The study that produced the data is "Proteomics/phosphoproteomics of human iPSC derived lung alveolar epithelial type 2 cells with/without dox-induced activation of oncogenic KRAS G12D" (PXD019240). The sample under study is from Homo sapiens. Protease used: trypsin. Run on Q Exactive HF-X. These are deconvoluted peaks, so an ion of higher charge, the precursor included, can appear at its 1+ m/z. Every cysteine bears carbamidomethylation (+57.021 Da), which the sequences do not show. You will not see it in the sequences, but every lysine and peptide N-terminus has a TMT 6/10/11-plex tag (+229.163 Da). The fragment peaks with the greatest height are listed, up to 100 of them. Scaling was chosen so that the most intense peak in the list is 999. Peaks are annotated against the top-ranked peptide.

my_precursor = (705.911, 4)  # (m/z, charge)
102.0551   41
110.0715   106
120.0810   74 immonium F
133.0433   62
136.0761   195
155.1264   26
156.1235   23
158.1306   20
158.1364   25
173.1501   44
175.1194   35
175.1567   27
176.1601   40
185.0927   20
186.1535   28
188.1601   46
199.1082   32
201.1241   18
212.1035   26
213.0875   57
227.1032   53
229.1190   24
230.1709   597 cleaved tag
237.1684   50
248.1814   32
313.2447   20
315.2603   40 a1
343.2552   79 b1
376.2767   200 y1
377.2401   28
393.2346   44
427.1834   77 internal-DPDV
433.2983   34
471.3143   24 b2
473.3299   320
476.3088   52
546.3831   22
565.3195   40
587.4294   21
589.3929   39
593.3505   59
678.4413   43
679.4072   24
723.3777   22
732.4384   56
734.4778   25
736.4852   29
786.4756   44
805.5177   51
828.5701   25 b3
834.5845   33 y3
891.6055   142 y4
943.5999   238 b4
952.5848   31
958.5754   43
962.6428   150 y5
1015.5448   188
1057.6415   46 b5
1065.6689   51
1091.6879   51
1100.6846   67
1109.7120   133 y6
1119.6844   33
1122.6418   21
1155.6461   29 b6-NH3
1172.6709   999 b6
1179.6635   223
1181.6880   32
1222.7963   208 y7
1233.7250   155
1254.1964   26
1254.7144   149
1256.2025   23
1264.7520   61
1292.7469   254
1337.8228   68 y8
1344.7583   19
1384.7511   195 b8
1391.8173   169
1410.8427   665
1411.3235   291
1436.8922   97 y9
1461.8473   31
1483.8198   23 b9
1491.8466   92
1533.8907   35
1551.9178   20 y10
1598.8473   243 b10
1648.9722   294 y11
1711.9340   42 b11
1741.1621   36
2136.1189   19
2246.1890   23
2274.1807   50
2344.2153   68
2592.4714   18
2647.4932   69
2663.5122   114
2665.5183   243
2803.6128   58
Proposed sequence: LQKDNDPDVDLFAGTKK
ID confidence: 99%
Other possibilities: none close
Mods: only the fixed ones
Calculated mass: 2819.6204 Da
Share of listed intensity explained: 43%
Bond coverage: 15 of 16
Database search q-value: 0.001